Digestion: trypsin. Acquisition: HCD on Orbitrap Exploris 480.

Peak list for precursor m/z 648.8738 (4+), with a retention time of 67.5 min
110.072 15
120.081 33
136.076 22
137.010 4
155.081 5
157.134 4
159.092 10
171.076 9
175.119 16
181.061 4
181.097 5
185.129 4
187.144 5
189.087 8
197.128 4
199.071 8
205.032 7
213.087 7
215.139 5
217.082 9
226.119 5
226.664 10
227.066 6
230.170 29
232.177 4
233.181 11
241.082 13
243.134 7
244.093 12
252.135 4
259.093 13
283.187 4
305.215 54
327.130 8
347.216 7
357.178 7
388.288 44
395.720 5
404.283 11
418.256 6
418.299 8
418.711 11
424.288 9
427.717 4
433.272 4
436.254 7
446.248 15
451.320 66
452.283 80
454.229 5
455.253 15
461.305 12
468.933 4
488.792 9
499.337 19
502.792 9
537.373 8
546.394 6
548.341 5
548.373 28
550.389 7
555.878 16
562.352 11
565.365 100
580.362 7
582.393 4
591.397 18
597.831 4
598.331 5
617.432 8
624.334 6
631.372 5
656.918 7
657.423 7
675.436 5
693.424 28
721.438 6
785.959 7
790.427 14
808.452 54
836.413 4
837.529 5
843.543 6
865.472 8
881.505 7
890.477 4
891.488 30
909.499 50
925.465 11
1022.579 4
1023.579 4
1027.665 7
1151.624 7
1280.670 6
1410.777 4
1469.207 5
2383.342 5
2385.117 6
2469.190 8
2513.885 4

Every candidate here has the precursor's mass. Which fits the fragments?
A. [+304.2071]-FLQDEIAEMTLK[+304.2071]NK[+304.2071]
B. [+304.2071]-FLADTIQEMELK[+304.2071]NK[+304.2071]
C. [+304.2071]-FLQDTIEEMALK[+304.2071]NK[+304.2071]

[+304.2071]-FLQDTIEEMALK[+304.2071]NK[+304.2071], listed as C. Looking at matched b and y ions, we get 8 for A, 6 for B and 16 for C.

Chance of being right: 0.99
Labelled peaks:
120.08	Imm-F
157.13	int(AL-28)
185.13	int(AL)
187.14	int(TI-28)
189.09	int(DT-28)
197.13	int(TI-18)
199.07	int(DT-18)
215.14	int(TI)
217.08	int(DT)
241.08	int(EE-18)
243.13	int(IE)
244.09	int(QD)
259.09	int(EE)
283.19	y2^2
305.22	intact tag
357.18	int(LQD)
424.29	a1
451.32	y1
452.28	b1
499.34	y3^2
537.37	a2
546.39	int(LK[+304.2071])
548.34	y2-17
555.88	y4^2
565.37	b2
591.40	y5^2
617.43	int(ALK[+304.2071])
656.92	y6^2
657.42	y6^2 iso1
693.42	b3
721.44	y7^2
785.96	y8^2
808.45	b4
881.51	a5
891.49	b5-18
909.50	b5
1022.58	b6
1023.58	b6 iso1
1151.62	b7
1280.67	b8